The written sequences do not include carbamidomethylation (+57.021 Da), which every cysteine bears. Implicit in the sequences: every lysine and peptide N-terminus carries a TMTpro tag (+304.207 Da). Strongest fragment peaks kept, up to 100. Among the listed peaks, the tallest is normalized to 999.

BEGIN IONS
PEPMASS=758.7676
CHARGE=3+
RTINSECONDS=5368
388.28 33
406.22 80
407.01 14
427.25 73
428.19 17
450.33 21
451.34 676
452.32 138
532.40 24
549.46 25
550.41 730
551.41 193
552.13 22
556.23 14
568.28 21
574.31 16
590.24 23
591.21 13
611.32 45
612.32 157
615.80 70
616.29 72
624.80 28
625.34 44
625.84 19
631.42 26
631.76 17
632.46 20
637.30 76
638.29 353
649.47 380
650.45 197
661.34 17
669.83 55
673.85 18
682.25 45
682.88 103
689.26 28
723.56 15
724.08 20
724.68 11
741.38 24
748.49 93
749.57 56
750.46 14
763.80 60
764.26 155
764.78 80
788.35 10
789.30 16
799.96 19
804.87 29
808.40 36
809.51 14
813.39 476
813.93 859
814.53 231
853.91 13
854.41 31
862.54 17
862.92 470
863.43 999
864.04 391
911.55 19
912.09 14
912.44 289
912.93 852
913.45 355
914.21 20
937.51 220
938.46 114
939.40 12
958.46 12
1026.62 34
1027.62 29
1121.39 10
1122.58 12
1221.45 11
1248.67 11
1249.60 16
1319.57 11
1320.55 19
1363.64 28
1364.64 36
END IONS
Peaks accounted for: 406.22: b1+, 451.34: y1+, 452.32: y1+ 13C, 532.40: y2-H2O+, 550.41: y2+, 551.41: y2+ 13C, 568.28: b8++, 612.32: y8-NH3++ or y8-H2O++, 624.80: b9++, 631.42: y3-H2O+, 649.47: y3+, 650.45: y3+ 13C, 748.49: y4+, 749.57: y4+ 13C, 764.26: b11++, 808.40: b5+, 809.51: b5+ 13C, 813.39: b12++, 863.43: b13++, 912.93: b14++, 937.51: b6+, 938.46: b6+ 13C, 1026.62: y6+, 1248.67: b9+, 1363.64: b10+
Candidate: TPASFEPTLDYVVVK (confidence 99%)
PTMs: only the fixed ones
Formula: C94[13C]14H170N18[15N]4O30
Matched intensity: 56%
Cleavages seen: 10 of 14
Organism: Streptomyces formicae
Observed mass: 2273.281 Da
Order not fixed by the main ion series: P2-F5, P7-T8

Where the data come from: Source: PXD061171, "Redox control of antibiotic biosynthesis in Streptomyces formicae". Taxonomy: Streptomyces formicae. Experimental condition: material: whole-cell biomass; medium: SFM agar; time: 5 days growth. The peptides result from digestion with trypsin. Which instrument and fragmentation? Orbitrap Eclipse and CID. Fragment tolerance: 0.5 m/z.